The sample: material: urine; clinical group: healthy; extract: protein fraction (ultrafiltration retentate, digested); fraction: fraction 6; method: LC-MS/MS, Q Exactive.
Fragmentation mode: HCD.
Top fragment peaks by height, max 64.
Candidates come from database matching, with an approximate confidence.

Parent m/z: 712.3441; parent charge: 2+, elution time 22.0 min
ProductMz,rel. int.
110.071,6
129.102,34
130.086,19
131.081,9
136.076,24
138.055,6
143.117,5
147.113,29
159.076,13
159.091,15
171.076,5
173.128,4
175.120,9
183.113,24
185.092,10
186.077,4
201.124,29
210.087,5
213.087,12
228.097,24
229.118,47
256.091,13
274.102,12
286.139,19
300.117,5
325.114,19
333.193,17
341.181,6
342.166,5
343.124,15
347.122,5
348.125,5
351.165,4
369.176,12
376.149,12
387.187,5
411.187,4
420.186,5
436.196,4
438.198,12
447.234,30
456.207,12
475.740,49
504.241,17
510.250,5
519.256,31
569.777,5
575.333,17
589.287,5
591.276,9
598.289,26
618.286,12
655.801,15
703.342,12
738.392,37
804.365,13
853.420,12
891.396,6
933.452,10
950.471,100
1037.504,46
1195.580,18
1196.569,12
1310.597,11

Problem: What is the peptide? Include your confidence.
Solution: LDGTSPDYKNWK (confident)

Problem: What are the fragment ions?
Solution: 147.113 y1 | 333.193 y2 | 447.234 y3 | 575.333 y4 | 738.392 y5 | 853.420 y6 | 950.471 y7 | 475.740 y7(2+) | 1037.504 y8 | 519.256 y8(2+) | 569.777 y9(2+) | 1195.580 y10 | 598.289 y10(2+) | 1310.597 y11 | 655.801 y11(2+) | 229.118 b2 | 286.139 b3 | 387.187 b4 | 129.102 y1-18 | 130.086 y1-17 | 933.452 y7-17 | 510.250 y8-18(2+) | 589.287 y10-18(2+) | 369.176 b4-18 | 456.207 b5-18 | 201.124 a2 | 703.342 precursor-18(2+) | 131.081 int(GT-28) | 159.076 int(GT) | 185.092 int(SP) | 213.087 int(PD) | 256.091 int(DGT-18) | 274.102 int(DGT) | 300.117 int(SPD) | 376.149 int(PDY) | 504.241 int(PDYK) | 618.286 int(PDYKN) | 804.365 int(PDYKNW) | 136.076 imm. Y | 159.091 imm. W

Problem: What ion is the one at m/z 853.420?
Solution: The identity of the m/z 853.420 peak is y6: the last 6 residues (DYKNWK), charge 1+.

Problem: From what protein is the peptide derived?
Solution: Collectin-12 (COLEC12, Q5KU26), residues 680 to 691.

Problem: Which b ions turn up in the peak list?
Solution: b2, b3 and b4.